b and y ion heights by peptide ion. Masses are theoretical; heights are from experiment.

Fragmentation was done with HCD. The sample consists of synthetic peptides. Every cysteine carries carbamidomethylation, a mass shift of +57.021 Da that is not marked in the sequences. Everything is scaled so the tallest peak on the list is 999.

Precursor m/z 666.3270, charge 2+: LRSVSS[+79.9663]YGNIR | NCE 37
175.119	999	y1
270.192	320	b2
288.203	220	y2
357.224	160	b3
402.246	80	y3
456.293	260	b4
459.267	200	y4
622.331	480	y5
1044.451	80	b9

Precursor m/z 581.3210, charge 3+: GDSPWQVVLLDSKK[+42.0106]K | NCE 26
173.056	134	b2
260.088	93	b3
266.676	21	y4 2+
324.190	21	y5 2+
380.732	41	y6 2+
437.274	41	y7 2+
486.808	72	y8 2+
532.345	51	y4
536.342	124	y9 2+
600.372	257	y10 2+
647.372	144	y5
693.411	680	y11 2+
741.938	999	y12 2+
760.456	134	y6
785.454	474	y13 2+
873.540	134	y7
972.609	93	y8
1071.677	62	y9
1199.736	31	y10

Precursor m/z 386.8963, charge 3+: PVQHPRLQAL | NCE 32
132.102	999	y1
197.128	390	b2
203.139	190	y2
231.627	190	b4 2+
325.187	509	b3
358.204	410	b6 2+
414.746	270	b7 2+
417.751	110	y7 2+
462.246	200	b4
478.775	869	b8 2+
514.293	170	b9 2+
531.314	50	y9 2+
697.436	789	y6
715.400	60	b6
828.484	100	b7
834.494	160	y7
956.542	70	b8

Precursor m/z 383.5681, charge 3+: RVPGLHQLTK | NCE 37
147.113	250	y1
177.118	10	b3 2+
248.160	200	y2
256.177	300	b2
313.685	50	y5 2+
330.701	380	b6 2+
353.230	20	b3
361.245	50	y3
394.730	370	b7 2+
410.251	689	b4
489.303	40	y4
523.335	999	b5
626.362	30	y5
660.394	320	b6
788.453	20	b7

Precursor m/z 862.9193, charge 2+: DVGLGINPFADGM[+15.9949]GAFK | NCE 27
147.113	20	y1
215.103	120	b2
272.124	410	b3
294.181	50	y2
365.218	20	y3
385.208	110	b4
422.240	50	y4
442.230	310	b5
528.745	110	y10 2+
555.314	180	b6
569.275	10	y5
585.766	100	y11 2+
626.297	170	y6
669.357	100	b7
670.819	20	y13 2+
727.361	40	y14 2+
741.324	130	y7
755.872	80	y15 2+
812.361	140	y8
913.478	20	b9
959.429	70	y9
984.515	10	b10
1056.482	999	y10
1099.542	10	b11
1170.525	639	y11
1283.609	90	y12
1340.630	310	y13
1510.736	30	y15

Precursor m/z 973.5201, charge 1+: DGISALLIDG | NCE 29
191.066	10	y2
286.140	120	b3
304.150	70	y3
373.172	50	b4
417.234	30	y4
444.209	440	b5
530.318	40	y5
557.293	999	b6
670.377	679	b7
783.461	80	b8

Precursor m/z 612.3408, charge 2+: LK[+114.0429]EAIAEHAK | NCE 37
147.113	110	y1
218.150	230	y2
355.209	599	y3
356.229	100	b2
484.251	180	y4
485.272	130	b3
503.769	40	b8 2+
539.288	30	b9 2+
555.289	460	y5
555.799	180	y9 2+
556.309	200	b4
668.373	230	y6
739.410	599	y7
740.430	180	b6
868.452	999	y8
869.473	380	b7
1110.590	140	y9